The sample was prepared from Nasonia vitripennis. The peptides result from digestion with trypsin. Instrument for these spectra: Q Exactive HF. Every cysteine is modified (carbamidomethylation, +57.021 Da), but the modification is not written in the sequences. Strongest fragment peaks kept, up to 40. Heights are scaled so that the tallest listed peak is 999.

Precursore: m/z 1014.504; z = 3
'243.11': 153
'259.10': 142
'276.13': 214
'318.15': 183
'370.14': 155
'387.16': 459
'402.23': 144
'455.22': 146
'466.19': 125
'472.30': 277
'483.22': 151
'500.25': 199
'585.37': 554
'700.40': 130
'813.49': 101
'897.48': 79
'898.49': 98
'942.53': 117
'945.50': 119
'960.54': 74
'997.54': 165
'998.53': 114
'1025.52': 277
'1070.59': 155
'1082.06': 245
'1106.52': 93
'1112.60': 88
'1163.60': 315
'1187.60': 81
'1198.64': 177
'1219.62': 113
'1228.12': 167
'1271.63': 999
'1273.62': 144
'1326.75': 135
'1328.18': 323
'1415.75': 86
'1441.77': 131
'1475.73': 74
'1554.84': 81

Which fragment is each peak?
243.11: internal NQ | 259.10: b3 | 370.14: b4-NH3 | 387.16: b4 | 472.30: y4 | 483.22: b5-NH3 | 500.25: b5 | 585.37: y5 | 700.40: y6 | 813.49: y7 | 942.53: y8 | 945.50: y16(2+) | 1025.52: y17(2+) | 1070.59: y9 | 1082.06: y18(2+) | 1163.60: y19(2+) | 1198.64: y10 | 1219.62: y20-NH3(2+) | 1228.12: y20(2+) | 1271.63: y21(2+) | 1326.75: y11 | 1328.18: y22(2+) | 1441.77: y12 | 1554.84: y13

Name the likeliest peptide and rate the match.
SGNQISEYICSTFLDKQQELDLPSLR [99%]

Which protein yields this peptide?
Phosphodiesterase (A0A7M7H5P0), residues 547 to 572 (not unique: other genes encoding it, 6).

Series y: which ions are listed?
y4, y5, y6, y7, y8, y9, y10, y11, y12, y13, y16, y17, y18, y19, y20, y21 and y22.

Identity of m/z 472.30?
The ion at m/z 472.30 is y4, corresponding to the last 4 residues (PSLR), charge 1+.